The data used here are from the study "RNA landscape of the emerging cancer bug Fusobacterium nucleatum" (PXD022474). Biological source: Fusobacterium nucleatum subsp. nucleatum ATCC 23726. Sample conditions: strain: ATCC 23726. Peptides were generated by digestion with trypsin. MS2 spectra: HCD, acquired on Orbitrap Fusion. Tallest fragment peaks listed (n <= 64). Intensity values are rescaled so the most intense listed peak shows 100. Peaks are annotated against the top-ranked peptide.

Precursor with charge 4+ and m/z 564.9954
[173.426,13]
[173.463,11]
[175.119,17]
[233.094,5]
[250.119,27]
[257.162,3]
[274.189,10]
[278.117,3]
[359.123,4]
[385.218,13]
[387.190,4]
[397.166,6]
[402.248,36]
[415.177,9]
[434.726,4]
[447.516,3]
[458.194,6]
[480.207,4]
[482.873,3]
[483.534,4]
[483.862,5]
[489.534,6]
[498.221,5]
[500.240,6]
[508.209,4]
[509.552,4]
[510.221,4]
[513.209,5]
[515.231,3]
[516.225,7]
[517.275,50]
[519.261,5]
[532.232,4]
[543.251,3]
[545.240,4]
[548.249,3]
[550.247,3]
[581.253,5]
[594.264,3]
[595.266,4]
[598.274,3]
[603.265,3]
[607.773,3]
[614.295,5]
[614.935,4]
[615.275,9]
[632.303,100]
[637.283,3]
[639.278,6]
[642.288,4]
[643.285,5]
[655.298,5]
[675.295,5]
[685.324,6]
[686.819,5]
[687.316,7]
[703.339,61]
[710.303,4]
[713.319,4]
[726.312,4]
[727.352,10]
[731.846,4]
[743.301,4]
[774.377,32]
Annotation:
175.119 → y1
274.189 → y2
402.248 → y3
517.275 → y4
632.303 → y5
703.339 → y6
774.377 → y7
581.253 → y15^3+
614.935 → y16^3+
278.117 → b2
415.177 → b3
516.225 → b4
257.162 → y2-NH3
385.218 → y3-NH3
500.240 → y4-NH3
614.295 → y5-H2O
615.275 → y5-NH3
685.324 → y6-H2O
675.295 → y12-H2O^2+
397.166 → b3-H2O
250.119 → a2
359.123 → internal-DDQ
458.194 → internal-DDQV
Match: NYHTLM[+15.9949]NPKDSQAADDQVR and a calcium ion in place of two protons (+37.947 Da), position not fixed by the fragments
Confidence in the match: 0.90
Taxon: Fusobacterium nucleatum
Observed mass: 2255.952 Da